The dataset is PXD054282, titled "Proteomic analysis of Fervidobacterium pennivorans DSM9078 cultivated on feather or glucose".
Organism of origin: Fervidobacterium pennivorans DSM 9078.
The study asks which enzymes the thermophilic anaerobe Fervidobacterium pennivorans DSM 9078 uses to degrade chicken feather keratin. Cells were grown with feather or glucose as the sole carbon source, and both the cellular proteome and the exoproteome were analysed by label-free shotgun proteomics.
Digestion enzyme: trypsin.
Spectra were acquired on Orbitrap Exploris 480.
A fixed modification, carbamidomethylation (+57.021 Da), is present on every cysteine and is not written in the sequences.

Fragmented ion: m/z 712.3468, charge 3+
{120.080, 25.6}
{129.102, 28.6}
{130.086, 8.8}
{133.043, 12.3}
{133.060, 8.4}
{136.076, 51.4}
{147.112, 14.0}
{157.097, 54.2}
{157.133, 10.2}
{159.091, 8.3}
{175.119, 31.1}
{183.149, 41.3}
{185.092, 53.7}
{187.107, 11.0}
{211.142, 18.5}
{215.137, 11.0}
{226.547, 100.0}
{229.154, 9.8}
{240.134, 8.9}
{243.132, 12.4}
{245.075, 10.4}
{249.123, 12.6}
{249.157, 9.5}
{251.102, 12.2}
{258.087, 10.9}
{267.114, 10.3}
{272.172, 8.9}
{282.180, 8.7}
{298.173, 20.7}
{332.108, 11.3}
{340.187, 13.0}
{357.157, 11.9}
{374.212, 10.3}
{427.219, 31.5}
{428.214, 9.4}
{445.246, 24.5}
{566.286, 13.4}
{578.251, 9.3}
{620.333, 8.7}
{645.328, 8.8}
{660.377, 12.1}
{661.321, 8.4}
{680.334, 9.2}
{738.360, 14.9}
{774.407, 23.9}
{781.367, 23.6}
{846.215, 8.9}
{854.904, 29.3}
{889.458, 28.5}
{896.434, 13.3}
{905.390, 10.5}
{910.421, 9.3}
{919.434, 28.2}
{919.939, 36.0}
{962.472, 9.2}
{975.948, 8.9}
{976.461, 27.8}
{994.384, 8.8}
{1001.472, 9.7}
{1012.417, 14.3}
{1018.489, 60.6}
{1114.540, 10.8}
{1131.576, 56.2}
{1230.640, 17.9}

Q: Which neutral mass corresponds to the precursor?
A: A neutral mass of 2134.019 Da follows from (m/z − 1.00728) × 3.

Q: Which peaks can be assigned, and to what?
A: 120.080 = imm F, 157.097 = a2, 175.119 = y1, 183.149 = int PI-CO, 185.092 = b2, 211.142 = int PI, 215.137 = int IE-CO, 243.132 = int IE, 245.075 = int DE, 298.173 = b3, 332.108 = int SDE, 340.187 = int PIE, 374.212 = y3, 427.219 = b4, 445.246 = y4, 566.286 = y10++, 660.377 = y6, 661.321 = b6, 680.334 = y12++, 774.407 = y7, 781.367 = y14++, 854.904 = y15++, 889.458 = y8, 905.390 = b8, 910.421 = y16-H2O++, 919.434 = y16++, 919.939 = y16++ isotope, 1001.472 = y9-NH3, 1018.489 = y9, 1114.540 = y10-NH3, 1131.576 = y10, 1230.640 = y11

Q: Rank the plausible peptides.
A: SPIEFSDEVLEDNSKAAQR
ID confidence: 99%

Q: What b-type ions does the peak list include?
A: b2, b3, b4, b6 and b8.

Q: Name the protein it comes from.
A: Cysteine--tRNA ligase (cysS, H9UAR3), residues 302 to 320.

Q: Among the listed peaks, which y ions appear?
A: y1, y3, y4, y6, y7, y8, y9, y10, y11, y12, y14, y15 and y16.